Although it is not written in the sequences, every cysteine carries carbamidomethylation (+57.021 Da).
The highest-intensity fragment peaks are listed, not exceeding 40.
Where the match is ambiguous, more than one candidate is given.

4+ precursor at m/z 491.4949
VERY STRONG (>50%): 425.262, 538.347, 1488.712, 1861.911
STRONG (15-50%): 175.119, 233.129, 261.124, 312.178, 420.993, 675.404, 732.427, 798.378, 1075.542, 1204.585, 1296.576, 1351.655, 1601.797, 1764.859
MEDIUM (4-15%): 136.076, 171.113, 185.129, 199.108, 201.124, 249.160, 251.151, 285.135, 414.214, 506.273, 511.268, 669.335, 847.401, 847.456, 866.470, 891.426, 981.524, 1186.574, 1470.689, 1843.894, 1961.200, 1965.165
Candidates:
  TPYIHFENNN(+0.98)GHIIHR (fairly high)
Modifications: deamidation on N10
Formula: C88H127N27O25
Matched intensity: 79%
Cleavages seen: 14 of 15
Observed mass: 1961.950 Da
Stretches of unproven order: none
Fragment annotation: {"136.08": "Imm-Y", "171.11": "a2+", "175.12": "y1+", "199.11": "b2+", "233.13": "PY-CO internal", "251.15": "IH internal", "261.12": "PY internal", "285.14": "HF internal", "312.18": "y2+", "414.21": "YIH internal", "425.26": "y3+", "511.27": "PYIH internal", "538.35": "y4+", "675.40": "y5+", "732.43": "y6+", "847.46": "y7+", "1075.54": "y9+", "1186.57": "y10-H2O+", "1204.59": "y10+", "1351.66": "y11+", "1470.69": "y12-H2O+", "1488.71": "y12+", "1601.80": "y13+", "1764.86": "y14+", "1843.89": "y15-H2O+", "1861.91": "y15+"}

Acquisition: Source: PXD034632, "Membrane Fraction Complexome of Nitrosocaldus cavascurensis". Taxon: Candidatus Nitrosocaldus cavascurensis. Sample conditions: material: cell membrane fraction; medium: freshwater medium with 1 mM ammonium chloride and 1 mM pyruvate; setting: bioreactor batch culture at 68 °C, pH 7.0; extract: n-dodecyl-beta-D-maltoside solubilized membrane proteins, blue-native PAGE gel bands. The proteins were cleaved with trypsin. Acquired on Q Exactive HF. The software merged each recognised isotope cluster into one peak at charge 1.